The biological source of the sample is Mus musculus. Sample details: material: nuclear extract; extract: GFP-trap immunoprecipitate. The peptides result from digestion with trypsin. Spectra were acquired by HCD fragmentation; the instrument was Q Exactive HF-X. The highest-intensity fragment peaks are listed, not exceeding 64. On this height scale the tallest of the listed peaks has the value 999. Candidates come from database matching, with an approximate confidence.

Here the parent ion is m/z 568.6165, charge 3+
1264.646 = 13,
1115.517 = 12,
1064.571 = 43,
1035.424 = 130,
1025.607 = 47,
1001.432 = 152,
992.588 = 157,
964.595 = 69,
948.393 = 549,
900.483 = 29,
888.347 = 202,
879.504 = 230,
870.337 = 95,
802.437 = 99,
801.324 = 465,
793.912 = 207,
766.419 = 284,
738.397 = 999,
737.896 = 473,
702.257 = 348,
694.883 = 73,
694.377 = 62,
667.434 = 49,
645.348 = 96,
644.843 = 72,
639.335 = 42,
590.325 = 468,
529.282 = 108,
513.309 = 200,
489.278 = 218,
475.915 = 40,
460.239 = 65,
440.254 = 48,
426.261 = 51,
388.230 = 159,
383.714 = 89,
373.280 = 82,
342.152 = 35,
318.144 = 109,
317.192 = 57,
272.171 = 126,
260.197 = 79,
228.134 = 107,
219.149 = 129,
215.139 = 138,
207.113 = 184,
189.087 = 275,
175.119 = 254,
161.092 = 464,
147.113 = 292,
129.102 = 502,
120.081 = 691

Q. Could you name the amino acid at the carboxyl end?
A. It is arginine (R).

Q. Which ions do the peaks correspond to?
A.
- 175.119: y1
- 317.192: y3
- 388.230: y4
- 489.278: y5
- 590.325: y6
- 342.152: b3
- 888.347: b9
- 1001.432: b10
- 870.337: b9-H2O
- 120.081: imm. F

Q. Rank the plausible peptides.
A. GFHSGEDSALITTAAAR
Assignment confidence: 99%

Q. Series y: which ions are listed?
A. y1, y3, y4, y5 and y6.

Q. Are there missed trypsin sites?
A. No, none.

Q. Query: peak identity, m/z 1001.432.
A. For m/z 1001.432, the assignment is b10: the first 10 residues (GFHSGEDSAL), charge 1+.